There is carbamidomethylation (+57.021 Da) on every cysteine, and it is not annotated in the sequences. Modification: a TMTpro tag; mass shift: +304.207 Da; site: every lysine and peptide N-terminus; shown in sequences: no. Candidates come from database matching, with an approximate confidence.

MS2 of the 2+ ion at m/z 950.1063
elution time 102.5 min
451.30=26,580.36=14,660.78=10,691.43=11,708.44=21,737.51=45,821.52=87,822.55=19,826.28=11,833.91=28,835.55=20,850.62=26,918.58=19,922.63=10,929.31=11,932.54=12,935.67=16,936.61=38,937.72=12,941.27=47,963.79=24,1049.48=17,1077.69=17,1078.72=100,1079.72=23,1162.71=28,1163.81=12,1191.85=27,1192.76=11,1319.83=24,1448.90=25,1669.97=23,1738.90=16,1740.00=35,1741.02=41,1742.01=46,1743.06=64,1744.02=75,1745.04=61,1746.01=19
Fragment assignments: 451.30 [y1]; 580.36 [y2]; 691.43 [y3-NH3]; 708.44 [y3]; 737.51 [b1]; 821.52 [y4]; 850.62 [b2]; 918.58 [y5-H2O]; 935.67 [a3]; 936.61 [y5]; 937.72 [y5 iso1]; 941.27 [p-H2O^2]; 963.79 [b3]; 1078.72 [b4]; 1079.72 [b4 iso1]; 1162.71 [y7]; 1163.81 [y7 iso1]; 1191.85 [b5]; 1192.76 [b5 iso1]; 1319.83 [b6]; 1448.90 [b7]
Candidate: KLIDIQEK
Match probability: 50%
Other contenders: KIIDIQEK, 50%
The I/L forms fit the peaks equally well.

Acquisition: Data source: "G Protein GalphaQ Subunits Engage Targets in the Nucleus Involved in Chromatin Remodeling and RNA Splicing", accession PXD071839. Species of origin: Homo sapiens. The sample: strain: HEK293A; material: cells; extract: streptavidin pulldown of biotinylated proteins; multiplexed conditions: Galphaq(Q209L)-TurboID, Galphaq(wild type)-TurboID, TurboID-CaaX control. Peptides were produced with trypsin as the protease. The fragmentation method was CID, and the measurements were made on Orbitrap Fusion. Fragment masses are of low resolution, good to about 0.5 m/z.